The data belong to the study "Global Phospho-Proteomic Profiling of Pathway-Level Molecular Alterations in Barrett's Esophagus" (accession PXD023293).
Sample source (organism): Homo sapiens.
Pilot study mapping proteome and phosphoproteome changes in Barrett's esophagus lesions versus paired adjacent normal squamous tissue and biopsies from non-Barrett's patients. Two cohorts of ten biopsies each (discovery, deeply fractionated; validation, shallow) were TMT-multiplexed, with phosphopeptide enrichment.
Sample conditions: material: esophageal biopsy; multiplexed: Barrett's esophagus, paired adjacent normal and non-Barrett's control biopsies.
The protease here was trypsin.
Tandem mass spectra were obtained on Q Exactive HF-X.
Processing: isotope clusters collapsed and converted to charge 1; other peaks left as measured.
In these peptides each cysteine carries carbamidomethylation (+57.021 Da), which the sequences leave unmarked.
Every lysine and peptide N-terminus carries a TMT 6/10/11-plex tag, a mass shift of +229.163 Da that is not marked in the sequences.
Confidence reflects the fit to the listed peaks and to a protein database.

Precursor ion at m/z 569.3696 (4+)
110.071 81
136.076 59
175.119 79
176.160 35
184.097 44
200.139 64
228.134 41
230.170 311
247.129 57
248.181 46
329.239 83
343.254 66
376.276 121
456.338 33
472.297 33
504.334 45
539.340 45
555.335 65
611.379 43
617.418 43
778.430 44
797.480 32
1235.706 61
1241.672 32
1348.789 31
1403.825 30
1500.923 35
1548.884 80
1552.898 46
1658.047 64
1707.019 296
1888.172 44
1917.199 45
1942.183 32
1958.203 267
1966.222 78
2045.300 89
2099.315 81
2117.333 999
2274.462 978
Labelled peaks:
230.170: intact tag
343.254: b1+
376.276: y1+
472.297: b2+
504.334: y3+
617.418: y4+
1658.047: b8+
2274.462: precursor+
Matches: {"LEQIKKTELGAK": "high"}
Mods: only the fixed ones
Molecular formula: C92[13C]16H188N20[15N]4O27
Mass error: -0.0 ppm
Matched intensity: 35%
Species: Homo sapiens
Measured neutral mass: 2273.449 Da